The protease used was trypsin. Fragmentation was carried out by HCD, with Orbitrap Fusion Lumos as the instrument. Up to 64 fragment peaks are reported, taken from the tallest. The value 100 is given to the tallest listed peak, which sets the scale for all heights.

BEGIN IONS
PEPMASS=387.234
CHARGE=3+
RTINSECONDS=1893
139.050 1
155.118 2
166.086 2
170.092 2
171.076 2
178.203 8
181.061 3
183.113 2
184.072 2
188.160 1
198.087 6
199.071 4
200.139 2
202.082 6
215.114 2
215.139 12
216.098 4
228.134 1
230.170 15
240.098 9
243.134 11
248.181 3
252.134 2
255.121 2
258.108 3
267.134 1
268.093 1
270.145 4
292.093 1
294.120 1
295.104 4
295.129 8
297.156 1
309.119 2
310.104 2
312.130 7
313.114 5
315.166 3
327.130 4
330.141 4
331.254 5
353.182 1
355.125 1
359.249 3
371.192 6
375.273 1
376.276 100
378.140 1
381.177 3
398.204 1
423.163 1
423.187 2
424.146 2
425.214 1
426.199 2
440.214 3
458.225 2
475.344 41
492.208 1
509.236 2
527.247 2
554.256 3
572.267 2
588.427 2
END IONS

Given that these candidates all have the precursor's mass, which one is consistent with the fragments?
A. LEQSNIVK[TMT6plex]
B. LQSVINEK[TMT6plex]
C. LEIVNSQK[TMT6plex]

LEQSNIVK[TMT6plex], labeled A. Matches (b and y ions) = 7 for A, 1 for B and 2 for C.

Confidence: 99%
Peak annotations: 184.072: SN-H2O internal | 198.087: QS-H2O internal | 200.139: NI-CO internal | 202.082: SN internal | 215.139: a2 | 216.098: QS internal | 228.134: NI internal | 230.170: cleaved tag | 240.098: EQ-H2O internal | 243.134: b2 | 258.108: EQ internal | 297.156: SNI-H2O internal | 312.130: QSN-H2O internal | 315.166: SNI internal | 330.141: QSN internal | 353.182: b3-H2O | 359.249: y1-NH3 | 371.192: b3 | 376.276: y1 | 440.214: b4-H2O | 458.225: b4 | 475.344: y2 | 554.256: b5-H2O | 572.267: b5 | 588.427: y3